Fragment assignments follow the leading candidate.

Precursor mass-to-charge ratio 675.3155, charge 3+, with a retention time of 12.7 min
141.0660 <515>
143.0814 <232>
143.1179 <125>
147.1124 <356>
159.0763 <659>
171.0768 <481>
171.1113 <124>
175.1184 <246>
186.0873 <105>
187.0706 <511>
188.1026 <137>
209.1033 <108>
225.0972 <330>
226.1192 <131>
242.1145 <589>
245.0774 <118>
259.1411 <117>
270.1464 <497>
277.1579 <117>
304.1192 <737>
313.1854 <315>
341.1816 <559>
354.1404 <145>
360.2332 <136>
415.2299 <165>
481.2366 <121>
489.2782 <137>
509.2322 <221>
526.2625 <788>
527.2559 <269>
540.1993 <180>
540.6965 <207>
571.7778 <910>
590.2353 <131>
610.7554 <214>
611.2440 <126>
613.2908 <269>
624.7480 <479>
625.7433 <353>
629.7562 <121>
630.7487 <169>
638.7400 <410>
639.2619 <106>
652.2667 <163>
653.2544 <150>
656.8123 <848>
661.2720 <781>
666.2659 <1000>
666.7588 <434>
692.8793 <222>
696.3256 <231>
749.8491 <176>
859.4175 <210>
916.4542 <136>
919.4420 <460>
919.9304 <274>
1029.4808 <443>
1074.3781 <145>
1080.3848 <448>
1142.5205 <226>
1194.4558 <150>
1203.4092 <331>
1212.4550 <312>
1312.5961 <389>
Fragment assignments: a2 at 159.08; y1 at 175.12; b2 at 187.07; internal-P(+15.99)GA at 242.11; internal-P(+15.99)GAV at 341.18; y3 at 360.23; y4 at 489.28; b6-H2O at 509.23; internal-P(+15.99)GAVGQ at 526.26; b6 at 527.26; y11++ at 571.78; y19+++ at 613.29; y13++ at 656.81; y8 at 859.42; y9 at 916.45; y19++ at 919.44; y10 at 1029.48; y13 at 1312.60
First choice: GEP(+15.99)GAVGQP(+15.99)GP(+15.99)P(+15.99)GPSGEEGKR
P(correct): 70%
Measured neutral mass: 2022.925 Da

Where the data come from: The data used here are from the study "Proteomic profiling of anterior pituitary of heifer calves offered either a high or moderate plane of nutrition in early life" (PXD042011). The sample was obtained from Bos taurus. Digest: trypsin. Tandem mass spectra were obtained on Q Exactive HF by means of HCD fragmentation.